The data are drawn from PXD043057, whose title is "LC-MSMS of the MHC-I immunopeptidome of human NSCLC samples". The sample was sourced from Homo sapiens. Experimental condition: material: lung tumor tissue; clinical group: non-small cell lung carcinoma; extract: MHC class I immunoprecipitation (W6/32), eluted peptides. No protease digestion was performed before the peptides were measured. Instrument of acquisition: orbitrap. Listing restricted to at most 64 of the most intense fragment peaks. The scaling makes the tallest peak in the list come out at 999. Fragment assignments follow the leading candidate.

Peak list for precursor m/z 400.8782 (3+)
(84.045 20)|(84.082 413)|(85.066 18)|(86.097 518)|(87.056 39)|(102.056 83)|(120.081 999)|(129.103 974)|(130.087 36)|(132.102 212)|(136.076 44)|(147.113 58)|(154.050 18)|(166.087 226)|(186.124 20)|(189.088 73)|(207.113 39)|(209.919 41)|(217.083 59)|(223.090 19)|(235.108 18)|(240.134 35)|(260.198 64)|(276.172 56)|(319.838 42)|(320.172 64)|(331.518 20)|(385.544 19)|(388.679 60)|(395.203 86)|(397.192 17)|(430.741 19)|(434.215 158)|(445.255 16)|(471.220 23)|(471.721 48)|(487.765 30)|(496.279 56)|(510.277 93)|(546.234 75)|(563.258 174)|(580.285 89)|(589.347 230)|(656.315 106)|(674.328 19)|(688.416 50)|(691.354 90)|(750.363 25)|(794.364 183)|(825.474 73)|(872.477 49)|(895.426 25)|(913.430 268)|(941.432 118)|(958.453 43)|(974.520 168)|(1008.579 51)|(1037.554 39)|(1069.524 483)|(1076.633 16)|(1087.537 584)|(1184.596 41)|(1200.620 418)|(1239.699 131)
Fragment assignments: {"84.045": "immonium E-18", "84.082": "immonium K-17", "86.097": "immonium L/I", "87.056": "immonium N", "102.056": "immonium E", "120.081": "immonium F", "132.102": "y1", "136.076": "immonium Y", "260.198": "y2", "276.172": "int FK", "320.172": "b2", "388.679": "b6-18^2", "395.203": "precursor-17^3", "434.215": "b3", "471.220": "b7^2", "510.277": "y4", "546.234": "b4-17", "563.258": "b4", "674.328": "b5-17", "691.354": "b5", "794.364": "b6", "941.432": "b7", "1069.524": "b8", "1200.620": "precursor"}
First choice: RYNEKCFKL
Est. probability: 99%
Not ruled out: none
Modified residues: none; Monoisotopic mass: 1199.6121 Da; Error: +0.5 ppm; Share of listed intensity explained: 54%; Bonds covered: 7 of 8; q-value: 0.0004; From protein: Kelch-like protein 24 (KLHL24, Q6TFL4); Position in protein: 592-600; Protein's organism: Homo sapiens; Measured neutral mass: 1199.613 Da; Order not shown by the fragments: R1-Y2